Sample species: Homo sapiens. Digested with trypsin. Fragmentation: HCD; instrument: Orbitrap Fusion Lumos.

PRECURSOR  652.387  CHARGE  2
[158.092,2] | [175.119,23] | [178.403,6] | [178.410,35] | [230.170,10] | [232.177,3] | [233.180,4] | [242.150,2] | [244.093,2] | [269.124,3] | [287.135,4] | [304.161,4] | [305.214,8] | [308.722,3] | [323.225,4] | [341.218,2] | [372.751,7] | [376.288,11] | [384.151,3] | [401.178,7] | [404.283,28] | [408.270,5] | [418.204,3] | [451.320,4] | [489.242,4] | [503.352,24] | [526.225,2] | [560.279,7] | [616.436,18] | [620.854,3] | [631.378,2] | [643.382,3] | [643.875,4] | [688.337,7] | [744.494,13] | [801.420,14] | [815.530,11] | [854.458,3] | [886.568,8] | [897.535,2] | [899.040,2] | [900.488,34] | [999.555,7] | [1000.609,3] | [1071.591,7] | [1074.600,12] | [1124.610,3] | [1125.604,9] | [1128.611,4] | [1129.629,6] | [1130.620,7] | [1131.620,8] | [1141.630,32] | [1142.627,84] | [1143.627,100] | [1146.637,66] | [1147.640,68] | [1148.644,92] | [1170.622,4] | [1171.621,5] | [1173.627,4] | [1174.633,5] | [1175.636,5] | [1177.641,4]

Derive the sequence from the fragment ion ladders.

Precursor neutral mass is 1302.759 Da (m/z 652.387, charge state 2+).

y ions in order from the C-terminus, measured from water plus a proton (19.018):
y1 175.119: +156.101 = R
y2 304.161: +129.042 = E
y3 418.204: +114.043 = N
y4 489.242: +71.038 = A
y5 560.279: +71.037 = A
y6 688.337: +128.058 = Q
y7 801.420: +113.083 = L/I
y8 900.488: +99.068 = V
From the last y ion to the whole peptide (MH+): 403.28 = V with the terminal +304.21

b ladder, starting at 1.007 for a proton, read from the N-terminus:
b1 404.283: +403.276 = V with the terminal +304.21
b2 503.352: +99.069 = V
b3 616.436: +113.084 = L/I
b4 744.494: +128.058 = Q
b5 815.530: +71.036 = A
b6 886.568: +71.038 = A
b7 1000.609: +114.041 = N
How far from the last b ion to MH+ minus water? 285.15 = tentatively E + R, or V + W, order unknown

The matched peptide is (tmtpro)-VVLQAANER, calculated mass 1302.758 Da. The masses do not tell L from I, so that choice is not read from the ladders.

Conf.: secure
Peak assignments:
900.488 → y8+
404.283 → b1+
503.352 → b2+
175.119 → y1+
616.436 → b3+
801.420 → y7+
744.494 → b4+
376.288 → a1+
815.530 → b5+
886.568 → b6+
305.214 → intact tag
688.337 → y6+
401.178 → y3-NH3+
560.279 → y5+
304.161 → y2+
287.135 → y2-NH3+
489.242 → y4+
643.875 → parent-NH3++
643.382 → parent-H2O++
1000.609 → b7+
418.204 → y3+
341.218 → int(VLQ)
158.092 → y1-NH3+